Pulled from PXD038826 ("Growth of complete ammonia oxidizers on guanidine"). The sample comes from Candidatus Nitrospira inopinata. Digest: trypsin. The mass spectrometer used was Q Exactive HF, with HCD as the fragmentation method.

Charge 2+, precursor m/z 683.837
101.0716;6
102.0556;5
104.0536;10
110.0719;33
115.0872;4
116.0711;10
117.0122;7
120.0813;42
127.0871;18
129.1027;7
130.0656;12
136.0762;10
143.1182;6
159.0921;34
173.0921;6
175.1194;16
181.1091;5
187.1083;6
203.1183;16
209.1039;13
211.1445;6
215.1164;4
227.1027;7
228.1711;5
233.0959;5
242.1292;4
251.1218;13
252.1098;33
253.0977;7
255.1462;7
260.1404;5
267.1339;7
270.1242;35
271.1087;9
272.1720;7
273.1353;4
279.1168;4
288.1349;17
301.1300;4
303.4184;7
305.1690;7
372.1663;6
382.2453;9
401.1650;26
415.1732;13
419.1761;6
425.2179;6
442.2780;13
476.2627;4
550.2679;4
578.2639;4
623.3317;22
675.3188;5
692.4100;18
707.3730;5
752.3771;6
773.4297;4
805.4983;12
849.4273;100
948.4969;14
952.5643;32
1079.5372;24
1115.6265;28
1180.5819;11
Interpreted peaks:
102.0556	E immonium
104.0536	M immonium
120.0813	F immonium
159.0921	W immonium
175.1194	y1
227.1027	internal PE
233.0959	internal TM
255.1462	y2-NH3
260.1404	a2
270.1242	b2-H2O
272.1720	y2
288.1349	b2
401.1650	b3-H2O
419.1761	b3
425.2179	y7 2+
476.2627	y4
578.2639	internal PEFGF
623.3317	y5
675.3188	parent-NH3 2+
752.3771	y6
849.4273	y7
948.4969	y8
1079.5372	y9
1180.5819	y10
Ranking:
1) WTMVPEFGFPR (prob. 99%)
Modified residues: none
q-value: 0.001
Measured neutral mass: 1365.659 Da
Order not shown by the fragments: G8-F9